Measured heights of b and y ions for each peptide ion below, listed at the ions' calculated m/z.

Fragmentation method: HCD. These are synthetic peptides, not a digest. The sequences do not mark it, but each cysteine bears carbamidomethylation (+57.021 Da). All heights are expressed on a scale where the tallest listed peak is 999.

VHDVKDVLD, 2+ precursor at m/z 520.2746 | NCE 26
134.045 210 y1
237.135 659 b2
247.129 160 y2
352.162 120 b3
397.214 170 b7²⁺
451.230 130 b4
453.756 380 b8²⁺
470.740 999 y8²⁺
694.352 150 b6
793.420 250 b7
803.415 709 y7
906.504 100 b8
940.473 130 y8

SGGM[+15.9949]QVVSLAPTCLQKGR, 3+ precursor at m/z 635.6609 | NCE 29
145.061 50 b2
175.119 50 y1
202.082 230 b3
232.140 50 y2
301.193 10 y5²⁺
349.118 260 b4
360.235 40 y3
381.208 40 y6²⁺
431.732 40 y7²⁺
477.176 140 b5
480.258 889 y8²⁺
488.294 60 y4
515.777 420 y9²⁺
572.319 140 y10²⁺
576.245 190 b6
601.378 70 y5
615.835 639 y11²⁺
665.369 999 y12²⁺
675.313 70 b7
714.903 380 y13²⁺
761.409 110 y6
762.345 60 b8
778.932 280 y14²⁺
852.450 30 y15²⁺
862.456 110 y7
875.429 30 b9
880.961 30 y16²⁺
946.466 30 b10
959.509 839 y8
1030.546 160 y9
1143.630 40 y10
1230.662 60 y11
1329.731 30 y12

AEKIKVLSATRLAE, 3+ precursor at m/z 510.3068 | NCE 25
148.060 180 y1
201.087 350 b2
219.098 50 y2
285.684 10 b5²⁺
329.182 40 b3
330.687 20 y6²⁺
335.218 120 b6²⁺
374.203 50 y7²⁺
391.760 450 b7²⁺
430.745 110 y8²⁺
435.276 100 b8²⁺
442.266 120 b4
470.795 70 b9²⁺
480.280 10 y9²⁺
488.283 50 y4
521.319 10 b10²⁺
544.327 120 y10²⁺
570.361 80 b5
589.330 310 y5
599.369 50 b11²⁺
600.869 300 y11²⁺
655.911 130 b12²⁺
660.367 350 y6
664.917 999 y12²⁺
669.429 180 b6
691.430 260 b13²⁺
729.438 100 y13²⁺
747.400 849 y7
782.513 40 b7
860.484 140 y8
869.545 20 b8
959.552 50 y9

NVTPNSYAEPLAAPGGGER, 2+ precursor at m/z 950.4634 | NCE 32
175.119 30 y1
214.119 240 b2
315.166 140 b3
361.183 10 y3
418.204 10 y4
462.749 10 y10²⁺
475.226 20 y5
572.279 470 y6
643.316 220 y7
714.353 120 y8
776.357 20 b7
793.384 120 y16²⁺
827.437 40 y9
843.908 50 y17²⁺
847.394 10 b8
924.490 999 y10
976.437 20 b9
1053.532 240 y11
1124.569 320 y12
1287.633 140 y13
1374.665 100 y14
1488.708 40 y15
1585.760 370 y16
1686.808 30 y17

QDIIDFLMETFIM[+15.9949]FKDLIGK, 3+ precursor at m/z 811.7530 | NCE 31
147.113 240 y1
204.134 969 y2
244.093 999 b2
317.218 300 y3
357.177 789 b3
430.302 200 y4
470.261 30 b4
484.268 50 y8²⁺
540.810 170 y9²⁺
545.329 200 y5
614.344 140 y10²⁺
664.868 260 y11²⁺
673.424 150 y6
729.389 140 y12²⁺
794.909 559 y13²⁺
820.493 330 y7
845.440 40 b7
851.451 410 y14²⁺
924.986 390 y15²⁺
967.528 320 y8
982.499 659 y16²⁺
1039.041 260 y17²⁺
1080.612 260 y9
1227.681 220 y10
1328.728 170 y11
1588.811 40 y13

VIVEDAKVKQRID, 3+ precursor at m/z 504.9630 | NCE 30
213.160 130 b2
479.296 80 y8²⁺
531.289 20 y4
536.809 80 y9²⁺
601.330 180 y10²⁺
650.865 999 y11²⁺
659.383 40 y5
707.407 160 y12²⁺
758.452 40 y6
886.547 10 y7
1072.611 10 y9

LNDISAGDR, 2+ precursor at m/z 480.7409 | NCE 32
175.119 150 y1
228.134 200 b2
343.161 400 b3
347.167 90 y3
418.204 170 y4
505.237 999 y5
618.321 340 y6
733.348 549 y7
847.390 270 y8

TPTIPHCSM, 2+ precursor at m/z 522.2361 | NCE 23
150.058 649 y1
199.108 290 b2
237.090 90 y2
300.155 100 b3
397.121 110 y3
404.195 150 b7²⁺
413.239 240 b4
423.186 90 y7²⁺
447.711 290 b8²⁺
471.712 849 y8²⁺
534.180 70 y4
631.233 999 y5
647.351 110 b6
744.317 130 y6
845.364 420 y7
942.417 60 y8